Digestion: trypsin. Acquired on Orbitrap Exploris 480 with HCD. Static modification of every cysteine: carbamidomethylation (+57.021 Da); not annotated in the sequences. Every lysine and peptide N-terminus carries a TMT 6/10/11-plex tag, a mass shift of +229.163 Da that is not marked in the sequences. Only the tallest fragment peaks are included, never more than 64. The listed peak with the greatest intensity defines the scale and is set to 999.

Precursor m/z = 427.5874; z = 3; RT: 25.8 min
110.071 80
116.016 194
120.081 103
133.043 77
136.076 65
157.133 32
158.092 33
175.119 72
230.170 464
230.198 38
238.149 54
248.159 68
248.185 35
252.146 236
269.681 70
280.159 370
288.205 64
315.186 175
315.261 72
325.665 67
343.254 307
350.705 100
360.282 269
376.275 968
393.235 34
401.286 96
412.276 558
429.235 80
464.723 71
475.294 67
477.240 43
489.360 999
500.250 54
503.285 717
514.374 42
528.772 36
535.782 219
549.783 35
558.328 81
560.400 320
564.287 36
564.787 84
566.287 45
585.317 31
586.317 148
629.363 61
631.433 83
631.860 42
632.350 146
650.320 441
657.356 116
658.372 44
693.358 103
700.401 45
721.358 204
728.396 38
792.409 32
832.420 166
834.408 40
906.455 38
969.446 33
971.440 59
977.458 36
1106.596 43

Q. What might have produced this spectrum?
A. LCM(+15.99)AALK
Match probability: 99%

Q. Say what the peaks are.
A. y2 at 489.360, y1 at 376.275, b2 at 503.285, tag ion at 230.170, b3 at 650.320, y3 at 560.400, b1 at 343.254, b4 at 721.358, b4-CH4SO at 657.356, a4 at 693.358, y4 at 631.433, imm C(cam) at 133.043, a1 at 315.261, a2 at 475.294, b5-CH4SO at 728.396

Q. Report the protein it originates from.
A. Vitamin D-binding protein (GC, P02774), residues 121 to 127; the same sequence is also encoded elsewhere (other genes: 1).

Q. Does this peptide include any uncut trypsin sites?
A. No.

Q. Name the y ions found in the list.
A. y1, y2, y3 and y4.

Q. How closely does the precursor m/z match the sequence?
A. Computed m/z 427.5872, giving +0.4 ppm error.